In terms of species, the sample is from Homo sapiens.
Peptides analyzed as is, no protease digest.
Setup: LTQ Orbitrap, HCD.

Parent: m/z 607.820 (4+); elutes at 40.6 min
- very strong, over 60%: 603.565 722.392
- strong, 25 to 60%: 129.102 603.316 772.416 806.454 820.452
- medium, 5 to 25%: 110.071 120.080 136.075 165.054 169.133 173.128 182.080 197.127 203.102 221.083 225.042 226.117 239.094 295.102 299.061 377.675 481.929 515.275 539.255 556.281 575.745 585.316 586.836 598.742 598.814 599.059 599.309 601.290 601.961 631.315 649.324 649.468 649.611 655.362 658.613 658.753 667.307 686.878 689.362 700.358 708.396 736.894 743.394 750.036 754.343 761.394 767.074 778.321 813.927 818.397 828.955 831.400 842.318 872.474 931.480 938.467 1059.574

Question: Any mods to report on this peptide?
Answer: The answer is no.

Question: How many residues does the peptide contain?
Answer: 20 amino acid residues.

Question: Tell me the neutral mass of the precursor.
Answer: Subtract 1.00728 from the m/z and multiply the result by 4: 2427.251 Da.

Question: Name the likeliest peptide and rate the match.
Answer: EAERAQSIAYHLKIEEQREK - very high, 99%

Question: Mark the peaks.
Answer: {"689.362": "y5", "818.397": "y6", "931.480": "y7", "1059.574": "y8", "586.836": "y9^2", "655.362": "y10^2", "736.894": "y11^2", "772.416": "y12^2", "515.275": "y12^3", "828.955": "y13^2", "872.474": "y14^2", "743.394": "y18^3", "767.074": "y19^3", "761.394": "b19^3", "129.102": "y1-18", "539.255": "b5-18", "667.307": "b6-18", "754.343": "b7-18", "377.675": "b7-18^2", "938.467": "b9-18", "603.316": "precursor-18^4", "603.565": "precursor-17^4", "110.071": "Imm-H", "136.075": "Imm-Y"}

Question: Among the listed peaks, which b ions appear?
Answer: b19.

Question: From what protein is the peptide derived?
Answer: SPARC-like protein 1 (SPARCL1, Q14515), residues 370 to 389.

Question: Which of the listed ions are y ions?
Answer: y5, y6, y7, y8, y9, y10, y11, y12, y13, y14, y18 and y19.